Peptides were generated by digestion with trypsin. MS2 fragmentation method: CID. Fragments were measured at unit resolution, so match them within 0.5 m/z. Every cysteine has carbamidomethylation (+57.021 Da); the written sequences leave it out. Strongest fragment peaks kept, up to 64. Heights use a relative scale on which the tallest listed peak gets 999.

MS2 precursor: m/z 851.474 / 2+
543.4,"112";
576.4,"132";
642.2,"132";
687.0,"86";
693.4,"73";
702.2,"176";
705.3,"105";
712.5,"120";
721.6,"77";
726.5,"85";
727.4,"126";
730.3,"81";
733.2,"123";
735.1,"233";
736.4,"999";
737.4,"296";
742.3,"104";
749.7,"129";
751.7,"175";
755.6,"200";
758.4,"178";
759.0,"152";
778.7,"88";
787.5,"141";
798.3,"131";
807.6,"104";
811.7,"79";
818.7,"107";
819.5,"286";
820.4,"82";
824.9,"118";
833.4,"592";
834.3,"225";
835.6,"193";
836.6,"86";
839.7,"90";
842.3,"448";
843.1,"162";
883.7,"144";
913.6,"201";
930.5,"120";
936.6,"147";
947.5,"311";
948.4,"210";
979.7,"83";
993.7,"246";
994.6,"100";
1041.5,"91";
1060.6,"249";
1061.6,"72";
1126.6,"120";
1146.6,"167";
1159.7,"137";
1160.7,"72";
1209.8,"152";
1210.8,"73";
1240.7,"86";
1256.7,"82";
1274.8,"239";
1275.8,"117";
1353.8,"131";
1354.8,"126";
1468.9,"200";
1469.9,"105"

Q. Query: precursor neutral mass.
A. Evaluating 2 × (m/z − 1.00728) gives 1700.933 Da.

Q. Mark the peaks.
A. 543.4 [b5], 576.4 [y5], 702.2 [y12++], 705.3 [y6], 755.6 [b7], 819.5 [y7], 820.4 [y7 13C], 842.3 [prec-H2O++], 883.7 [b8], 930.5 [y8-NH3], 947.5 [y8], 948.4 [y8 13C], 979.7 [b9-H2O], 1060.6 [y9], 1061.6 [y9 13C], 1159.7 [y10], 1160.7 [y10 13C], 1256.7 [y11-H2O], 1274.8 [y11], 1275.8 [y11 13C], 1353.8 [b12], 1354.8 [b12 13C], 1468.9 [b13], 1469.9 [b13 13C]

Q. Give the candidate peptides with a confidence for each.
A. {"SVIKDVLKNENIDSK": 0.99}

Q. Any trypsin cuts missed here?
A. Missed after K4 and K8; count 2.